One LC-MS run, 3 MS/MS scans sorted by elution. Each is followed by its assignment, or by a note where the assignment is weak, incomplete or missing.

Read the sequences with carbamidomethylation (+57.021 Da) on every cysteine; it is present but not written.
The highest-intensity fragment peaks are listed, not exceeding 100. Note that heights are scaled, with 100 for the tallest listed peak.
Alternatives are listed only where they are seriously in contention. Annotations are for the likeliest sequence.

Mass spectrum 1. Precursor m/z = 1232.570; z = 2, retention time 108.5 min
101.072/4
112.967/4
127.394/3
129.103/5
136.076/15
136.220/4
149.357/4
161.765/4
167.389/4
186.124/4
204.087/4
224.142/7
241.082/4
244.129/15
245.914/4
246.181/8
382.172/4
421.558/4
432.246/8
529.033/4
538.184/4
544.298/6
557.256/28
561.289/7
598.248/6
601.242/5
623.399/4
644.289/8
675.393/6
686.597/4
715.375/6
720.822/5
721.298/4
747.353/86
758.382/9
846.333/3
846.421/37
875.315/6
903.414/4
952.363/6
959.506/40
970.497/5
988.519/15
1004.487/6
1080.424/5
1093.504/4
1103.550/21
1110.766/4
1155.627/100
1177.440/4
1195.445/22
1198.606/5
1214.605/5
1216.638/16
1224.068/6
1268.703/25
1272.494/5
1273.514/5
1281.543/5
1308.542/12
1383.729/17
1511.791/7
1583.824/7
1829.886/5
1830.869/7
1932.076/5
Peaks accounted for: Imm-Q at 101.072; a2 at 129.103; b3 at 244.129; y2 at 246.181; y4 at 432.246; y5 at 561.289; b8 at 721.298; y7 at 747.353; y8 at 846.421; b10 at 952.363; y9 at 959.506; b11 at 1080.424; y11 at 1155.627; b12-H2O at 1177.440; b12 at 1195.445; y12 at 1268.703; b13 at 1308.542; y13 at 1383.729; y14 at 1511.791; y17 at 1829.886
Best match: VGSSSSESCAQDLPVLVGEEGEVK via the M+1 peak (0.90)
Modified residues: only the fixed ones
Source protein: Protein SCAF11 (SCAF11, Q99590)
Order not fixed by the main ion series: V1-S3, S4-E7, C9-A10, P14-V15, G18-E19, G21-E22, V23-K24

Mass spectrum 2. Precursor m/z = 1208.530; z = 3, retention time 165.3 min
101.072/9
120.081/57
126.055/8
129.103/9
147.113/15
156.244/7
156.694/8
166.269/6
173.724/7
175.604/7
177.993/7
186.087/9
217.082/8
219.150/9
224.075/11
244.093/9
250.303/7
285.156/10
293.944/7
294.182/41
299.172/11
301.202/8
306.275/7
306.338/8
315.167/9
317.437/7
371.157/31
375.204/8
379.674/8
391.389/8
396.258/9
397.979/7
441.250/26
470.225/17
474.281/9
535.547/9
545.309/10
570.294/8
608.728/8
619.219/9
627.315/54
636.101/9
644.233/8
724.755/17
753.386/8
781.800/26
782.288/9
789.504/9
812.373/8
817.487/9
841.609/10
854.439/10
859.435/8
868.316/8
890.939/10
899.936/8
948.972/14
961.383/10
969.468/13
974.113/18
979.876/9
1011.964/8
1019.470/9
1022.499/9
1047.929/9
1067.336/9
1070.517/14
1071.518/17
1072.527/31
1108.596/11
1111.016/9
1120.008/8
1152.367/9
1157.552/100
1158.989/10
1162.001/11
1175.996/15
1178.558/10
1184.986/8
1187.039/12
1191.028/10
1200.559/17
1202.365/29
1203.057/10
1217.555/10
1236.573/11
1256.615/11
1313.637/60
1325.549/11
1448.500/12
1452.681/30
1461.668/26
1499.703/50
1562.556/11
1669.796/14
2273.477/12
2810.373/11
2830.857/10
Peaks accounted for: Imm-Q at 101.072; Imm-F at 120.081; y1-H2O at 129.103; y1 at 147.113; b2 at 217.082; GEG internal at 244.093; VQG internal at 285.156; y2 at 294.182; QGL internal at 299.172; FVQ internal at 375.204; y3 at 441.250; y4 at 570.294; b6 at 619.219; y5 at 627.315; y7 at 854.439; y18++ at 948.972; y8 at 969.468; y19++ at 1022.499; y9 at 1070.517; y9 M+1 at 1071.518; y10 at 1157.552; y11 at 1256.615; y12 at 1313.637; y14 at 1499.703; b15-H2O at 1562.556; y16 at 1669.796
Best match: TDADSESDNSDNN[Deamidated]TIFVQGLGEGVSTDQVGEFFK (0.30); TDADSESDN[Deamidated]SDNNTIFVQGLGEGVSTDQVGEFFK (0.25); TDADSESDNSDN[Deamidated]NTIFVQGLGEGVSTDQVGEFFK (0.25); TDADSESDNSDNNTIFVQGLGEGVSTDQVGEFFK via the M+1 peak (0.15)
Source protein: TATA-binding protein-associated factor 2N (TAF15, Q92804)

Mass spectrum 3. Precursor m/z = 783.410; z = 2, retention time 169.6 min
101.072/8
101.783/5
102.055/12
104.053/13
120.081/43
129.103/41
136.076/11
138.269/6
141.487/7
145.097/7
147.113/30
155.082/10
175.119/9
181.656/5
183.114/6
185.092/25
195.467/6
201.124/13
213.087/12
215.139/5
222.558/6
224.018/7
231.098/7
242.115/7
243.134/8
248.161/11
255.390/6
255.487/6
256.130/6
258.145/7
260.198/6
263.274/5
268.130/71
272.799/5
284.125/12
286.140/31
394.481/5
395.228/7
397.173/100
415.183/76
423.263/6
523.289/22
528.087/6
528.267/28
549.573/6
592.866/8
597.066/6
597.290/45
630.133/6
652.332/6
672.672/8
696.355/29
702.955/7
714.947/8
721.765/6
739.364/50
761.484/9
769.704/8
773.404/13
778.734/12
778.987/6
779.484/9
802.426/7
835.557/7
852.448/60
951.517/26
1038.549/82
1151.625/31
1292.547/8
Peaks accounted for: Imm-Q at 101.072; Imm-E at 102.055; Imm-F at 120.081; y1-H2O at 129.103; y1 at 147.113; IS-H2O internal at 183.114; b2 at 185.092; IS internal at 201.124; TE-H2O internal at 213.087; EI-CO internal at 215.139; TE internal at 231.098; EI internal at 243.134; y2 at 248.161; a3 at 258.145; b3-H2O at 268.130; b3 at 286.140; y3 at 395.228; b4-H2O at 397.173; b4 at 415.183; y4 at 523.289; b5 at 528.267; b6-H2O at 597.290; y5 at 652.332; b7-H2O at 696.355; y6 at 739.364; y7 at 852.448; y8 at 951.517; y9 at 1038.549; y10 at 1151.625
Best match: [Acetyl]-AATEISVLSEQFTK (0.99)
Modified residues: acetylation on the N-terminus
Source protein: Transcriptional repressor CTCFL (CTCFL, Q8NI51)
Order not fixed by the main ion series: A1-A2

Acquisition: Species: Homo sapiens. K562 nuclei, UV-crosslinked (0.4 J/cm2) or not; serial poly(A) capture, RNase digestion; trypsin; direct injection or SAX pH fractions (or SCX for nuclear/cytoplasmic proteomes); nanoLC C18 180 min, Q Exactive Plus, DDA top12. The digesting enzyme was trypsin. For these spectra the fragmentation method was HCD.